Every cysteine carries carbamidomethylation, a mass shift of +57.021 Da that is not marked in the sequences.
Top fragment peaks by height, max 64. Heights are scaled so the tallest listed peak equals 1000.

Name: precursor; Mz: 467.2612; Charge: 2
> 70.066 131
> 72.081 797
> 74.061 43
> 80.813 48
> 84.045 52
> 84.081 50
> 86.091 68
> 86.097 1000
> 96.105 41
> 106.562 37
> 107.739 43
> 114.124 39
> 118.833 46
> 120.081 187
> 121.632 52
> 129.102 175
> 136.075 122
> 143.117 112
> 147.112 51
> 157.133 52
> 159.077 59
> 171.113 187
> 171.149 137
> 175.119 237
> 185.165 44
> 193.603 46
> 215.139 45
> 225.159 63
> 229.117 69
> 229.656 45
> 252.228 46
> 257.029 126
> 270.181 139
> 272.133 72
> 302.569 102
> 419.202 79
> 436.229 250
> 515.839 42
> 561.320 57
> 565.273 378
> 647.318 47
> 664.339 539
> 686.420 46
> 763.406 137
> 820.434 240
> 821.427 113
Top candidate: LGVVEFNR
Estimated confidence: very strong, 99%
Alternatives: none
Mass error: -0.1 ppm
Share of listed intensity explained: 70%
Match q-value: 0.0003
Taxon: Aspergillus brasiliensis
Observed mass: 932.508 Da
Residues the ladder does not order: F6-N7
Ion assignments: 72.081 -> immonium V | 84.045 -> immonium E-H2O | 86.097 -> immonium L/I | 120.081 -> immonium F | 143.117 -> a2 | 171.113 -> b2 | 175.119 -> y1 | 229.117 -> VE internal | 270.181 -> b3 | 272.133 -> y2-NH3 | 419.202 -> y3-NH3 | 436.229 -> y3 | 565.273 -> y4 | 647.318 -> y5-NH3 | 664.339 -> y5 | 763.406 -> y6 | 820.434 -> y7

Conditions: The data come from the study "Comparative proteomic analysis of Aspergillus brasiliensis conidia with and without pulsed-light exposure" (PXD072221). Taxonomy: Aspergillus brasiliensis CBS 101740. Shotgun proteomics compared Aspergillus brasiliensis conidia exposed to a high-fluence pulsed-light treatment (xenon lamp) with untreated conidia, to assess molecular alterations such as oxidative damage. Four biological replicates per condition, label-free. Conditions of this sample: strain: CBS 101740; material: conidia; treatment: untreated control; dose: 0 J/cm2. Digestion: trypsin. For these measurements the instrument was Q Exactive HF.